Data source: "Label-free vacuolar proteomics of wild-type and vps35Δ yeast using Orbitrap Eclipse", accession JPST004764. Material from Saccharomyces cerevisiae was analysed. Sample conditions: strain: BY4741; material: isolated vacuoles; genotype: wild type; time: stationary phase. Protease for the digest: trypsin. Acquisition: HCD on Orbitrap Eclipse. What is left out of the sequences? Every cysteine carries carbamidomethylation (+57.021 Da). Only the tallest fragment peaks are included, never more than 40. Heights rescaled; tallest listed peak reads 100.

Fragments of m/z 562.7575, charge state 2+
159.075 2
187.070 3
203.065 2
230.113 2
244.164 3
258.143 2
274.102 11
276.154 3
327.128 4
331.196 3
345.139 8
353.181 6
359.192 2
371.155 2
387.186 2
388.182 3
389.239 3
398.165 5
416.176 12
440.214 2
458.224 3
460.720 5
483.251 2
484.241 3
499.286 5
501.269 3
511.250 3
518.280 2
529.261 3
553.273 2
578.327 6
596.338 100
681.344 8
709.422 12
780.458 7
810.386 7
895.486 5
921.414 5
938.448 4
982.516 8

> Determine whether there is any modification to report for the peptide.
No reportable modification.

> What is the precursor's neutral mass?
The neutral mass is 1123.500 Da, from (m/z − 1.00728) × 2.

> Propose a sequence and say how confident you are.
ADQEYEIEK (99%)

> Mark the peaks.
y5 681.34, y6 810.39, y7-H2O 2+ 460.72, y7-NH3 921.41, y7 938.45, y3 389.24, b2 187.07, y2 276.15, y2-H2O 258.14, y4 518.28, a2 159.08

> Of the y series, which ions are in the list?
y2, y3, y4, y5, y6 and y7.